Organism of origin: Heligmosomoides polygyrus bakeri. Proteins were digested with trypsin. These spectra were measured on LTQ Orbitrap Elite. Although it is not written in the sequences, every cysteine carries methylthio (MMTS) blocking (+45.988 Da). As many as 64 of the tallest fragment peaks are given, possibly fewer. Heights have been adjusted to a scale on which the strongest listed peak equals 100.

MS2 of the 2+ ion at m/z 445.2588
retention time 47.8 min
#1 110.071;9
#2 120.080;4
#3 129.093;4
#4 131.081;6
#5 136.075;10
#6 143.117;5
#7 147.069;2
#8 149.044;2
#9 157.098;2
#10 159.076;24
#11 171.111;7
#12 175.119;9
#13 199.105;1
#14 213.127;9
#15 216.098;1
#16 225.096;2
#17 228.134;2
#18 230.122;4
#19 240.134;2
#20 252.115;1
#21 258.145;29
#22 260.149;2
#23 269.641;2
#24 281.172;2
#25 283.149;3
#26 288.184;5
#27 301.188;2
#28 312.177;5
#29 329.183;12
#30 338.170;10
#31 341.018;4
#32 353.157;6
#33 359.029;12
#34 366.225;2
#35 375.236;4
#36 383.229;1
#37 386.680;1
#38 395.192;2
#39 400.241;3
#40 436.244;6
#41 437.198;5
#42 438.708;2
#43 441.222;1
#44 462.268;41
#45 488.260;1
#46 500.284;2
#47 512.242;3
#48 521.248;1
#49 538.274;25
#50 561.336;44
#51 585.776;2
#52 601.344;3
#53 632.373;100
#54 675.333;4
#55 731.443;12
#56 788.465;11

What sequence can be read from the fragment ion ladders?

The 2+ precursor ion, m/z 445.2588, has neutral mass 888.503 Da.

The y ladder begins at 19.018 (water plus a proton) and is read from the C-terminus:
y1 175.119: +156.101 = R
y3 375.236: +200.117 = a gap that may be L/I + S, or T + V (this step gives no order)
y4 462.268: +87.032 = S
y5 561.336: +99.068 = V
y6 632.373: +71.037 = A
y7 731.443: +99.070 = V
y8 788.465: +57.022 = G
From the final y ion to the full peptide (MH+): 101.05 = T

b ions in order from the N-terminus, measured from a proton (1.007):
b2 159.076: +158.069 = a gap that may be A + S, or G + T (this step gives no order)
b3 258.145: +99.069 = V
b4 329.183: +71.038 = A

Sequence with mass gaps: TGVAVS<gap 200.117>R.

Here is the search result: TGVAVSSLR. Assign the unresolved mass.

200.117 Da is SL, whose residues add up to 200.116.
The whole peptide comes to 888.503 Da, against 888.503 measured.

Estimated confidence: 99%
Peak labels: 175.119 (y1+), 375.236 (y3+), 462.268 (y4+), 561.336 (y5+), 281.172 (y5++), 632.373 (y6+), 731.443 (y7+), 366.225 (y7++), 788.465 (y8+), 159.076 (b2+), 258.145 (b3+), 329.183 (b4+), 240.134 (b3-H2O+), 131.081 (a2+), 301.188 (a4+), 157.098 (internal-GV), 228.134 (internal-GVA)